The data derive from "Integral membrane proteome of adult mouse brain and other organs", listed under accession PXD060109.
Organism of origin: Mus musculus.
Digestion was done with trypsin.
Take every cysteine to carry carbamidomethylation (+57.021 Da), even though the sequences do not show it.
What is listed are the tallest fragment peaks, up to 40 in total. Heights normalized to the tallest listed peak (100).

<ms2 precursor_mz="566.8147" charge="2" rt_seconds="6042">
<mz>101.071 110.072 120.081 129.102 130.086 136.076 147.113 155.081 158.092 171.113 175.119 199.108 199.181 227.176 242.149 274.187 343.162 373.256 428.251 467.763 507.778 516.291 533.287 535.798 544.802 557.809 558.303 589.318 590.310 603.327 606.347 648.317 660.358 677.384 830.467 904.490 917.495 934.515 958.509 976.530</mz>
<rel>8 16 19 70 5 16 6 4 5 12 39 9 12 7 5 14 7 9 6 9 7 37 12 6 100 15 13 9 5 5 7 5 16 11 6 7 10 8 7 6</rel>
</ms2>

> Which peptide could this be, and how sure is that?
TPSGIAGAFRR
Estimated probability: 99%

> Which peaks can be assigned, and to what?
[(120.081, "imm(F)"), (158.092, "y1-NH3"), (171.113, "a2"), (175.119, "y1"), (199.108, "b2"), (242.149, "int(GIA)"), (343.162, "b4"), (467.763, "y9++"), (507.778, "y10-NH3++"), (516.291, "y10++"), (557.809, "p-H2O++"), (558.303, "p-NH3++"), (589.318, "y5-NH3"), (606.347, "y5"), (660.358, "y6-NH3"), (677.384, "y6"), (830.467, "y8-NH3"), (917.495, "y9-NH3"), (934.515, "y9"), (958.509, "b10")]

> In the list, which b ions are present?
b2, b4 and b10.